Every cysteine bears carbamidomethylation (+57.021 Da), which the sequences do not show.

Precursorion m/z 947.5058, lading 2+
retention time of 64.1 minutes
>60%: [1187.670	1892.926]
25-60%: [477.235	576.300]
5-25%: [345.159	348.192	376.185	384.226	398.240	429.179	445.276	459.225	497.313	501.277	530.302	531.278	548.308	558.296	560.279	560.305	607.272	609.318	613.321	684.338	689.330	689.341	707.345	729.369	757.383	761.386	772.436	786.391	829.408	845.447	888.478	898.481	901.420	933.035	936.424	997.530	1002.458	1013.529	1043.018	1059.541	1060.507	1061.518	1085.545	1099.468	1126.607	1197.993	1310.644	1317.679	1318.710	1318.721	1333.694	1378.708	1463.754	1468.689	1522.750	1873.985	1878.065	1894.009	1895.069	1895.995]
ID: SIFEVMPFENELVIVK (probable)
Modified residues: none
Theoretical neutral mass: 1892.9958 Da
Error: +0.7 ppm
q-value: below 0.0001
Measured neutral mass: 1892.997 Da
Annotation: y10 = 1187.67, b5 = 576.30, b4 = 477.24, b5-H2O = 558.30, precursor = 1894.01, b7-H2O = 786.39, a5 = 548.31, b3 = 348.19, b6-H2O = 689.33, y11 = 1318.71, b6 = 707.35, int. FEV = 376.19, b4-H2O = 459.23

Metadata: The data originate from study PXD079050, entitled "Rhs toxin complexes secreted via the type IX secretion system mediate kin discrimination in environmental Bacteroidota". The sample analysed here came from Chryseobacterium nematophagum. Recorded for this sample: material: culture supernatant (secreted proteins); time: overnight culture; extract: TCA precipitation. The peptides come from proteins digested with trypsin. Instrument = timsTOF HT.